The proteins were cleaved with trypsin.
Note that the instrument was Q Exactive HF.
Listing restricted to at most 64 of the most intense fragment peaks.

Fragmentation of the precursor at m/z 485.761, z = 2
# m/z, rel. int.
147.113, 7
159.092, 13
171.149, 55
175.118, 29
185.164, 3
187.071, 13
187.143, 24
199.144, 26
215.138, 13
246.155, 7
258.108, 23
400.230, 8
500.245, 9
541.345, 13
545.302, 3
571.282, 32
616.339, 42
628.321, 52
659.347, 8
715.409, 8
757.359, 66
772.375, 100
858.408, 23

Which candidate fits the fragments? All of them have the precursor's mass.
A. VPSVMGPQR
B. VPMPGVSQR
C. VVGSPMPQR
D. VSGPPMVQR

Answer: C
Ion types: b and y; matched: 3 for A, 1 for B, 5 for C and 1 for D.

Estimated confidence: 0.95
Labelled peaks:
171.149 a2
175.118 y1
199.144 b2
400.230 y3
628.321 y5
772.375 y7